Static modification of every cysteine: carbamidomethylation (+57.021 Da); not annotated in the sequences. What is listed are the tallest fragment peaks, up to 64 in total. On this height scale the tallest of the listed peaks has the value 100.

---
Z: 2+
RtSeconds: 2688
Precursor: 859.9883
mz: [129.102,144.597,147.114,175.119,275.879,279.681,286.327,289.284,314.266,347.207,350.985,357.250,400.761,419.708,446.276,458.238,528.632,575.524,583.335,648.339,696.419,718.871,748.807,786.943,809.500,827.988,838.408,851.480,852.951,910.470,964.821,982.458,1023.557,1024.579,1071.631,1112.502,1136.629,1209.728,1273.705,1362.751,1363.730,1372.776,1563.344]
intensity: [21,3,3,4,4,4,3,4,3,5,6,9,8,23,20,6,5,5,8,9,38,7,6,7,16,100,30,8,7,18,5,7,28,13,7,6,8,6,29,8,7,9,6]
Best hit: FAKVHILYVGSM[Oxidation]PLK (very strong, 99%)
Elemental formula: C82H131N19O19S
Theoretical neutral mass: 1717.9589 Da
Protein: Exosome complex component CSL4 (EXOSC1, Q9Y3B2)
Protein positions: 82-96
Organism: Homo sapiens
Residues whose order the peaks leave open: F1-K3, Y8-V9, G10-M12, P13-L14
Annotation:
m/z 129.102: y1-H2O
m/z 147.114: y1
m/z 347.207: b3
m/z 357.250: y3
m/z 446.276: b4
m/z 583.335: b5
m/z 648.339: y6
m/z 696.419: b6
m/z 786.943: b14^2
m/z 809.500: b7
m/z 827.988: precursor-CH4SO^2
m/z 851.480: precursor-NH3^2
m/z 910.470: y8
m/z 1023.557: y9
m/z 1071.631: b9
m/z 1136.629: y10
m/z 1273.705: y11
m/z 1362.751: b12
m/z 1372.776: y12

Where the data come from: The sample comes from Homo sapiens. The digestion used trypsin. Fragmentation = HCD.